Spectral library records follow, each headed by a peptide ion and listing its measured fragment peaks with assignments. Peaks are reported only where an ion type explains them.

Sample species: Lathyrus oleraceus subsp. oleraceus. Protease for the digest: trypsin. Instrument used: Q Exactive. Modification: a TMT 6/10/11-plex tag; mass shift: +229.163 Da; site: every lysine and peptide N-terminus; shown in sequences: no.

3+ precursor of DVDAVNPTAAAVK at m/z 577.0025
[
m=115.087;h=2 (internal-AA-CO)
m=143.081;h=2 (internal-AA)
m=143.118;h=2 (internal-AV-CO)
m=171.113;h=14 (internal-AV)
m=181.097;h=22 (internal-PT-H2O)
m=199.108;h=6 (internal-PT)
m=212.103;h=3 (internal-NP)
m=214.118;h=5 (internal-VN)
m=226.118;h=2 (internal-TAA-H2O)
m=230.170;h=24 (tag ion)
m=244.129;h=2 (internal-TAA)
m=252.134;h=9 (internal-PTA-H2O)
m=270.145;h=4 (internal-PTA)
m=341.182;h=4 (internal-PTAA)
m=345.197;h=17 (b(1))
m=376.275;h=56 (y(1))
m=416.269;h=4 (a(2))
m=444.265;h=8 (b(2))
m=475.344;h=43 (y(2))
m=546.381;h=34 (y(3))
m=559.292;h=95 (b(3))
m=602.335;h=8 (a(4))
m=617.418;h=32 (y(4))
m=630.329;h=100 (b(4))
m=688.455;h=20 (y(5))
m=701.403;h=13 (a(5))
m=729.398;h=61 (b(5))
m=789.504;h=6 (y(6))
m=815.446;h=8 (a(6))
m=826.418;h=2 (b(6)-NH3)
m=843.440;h=58 (b(6))
m=886.555;h=4 (y(7))
]
Estimated confidence: very strong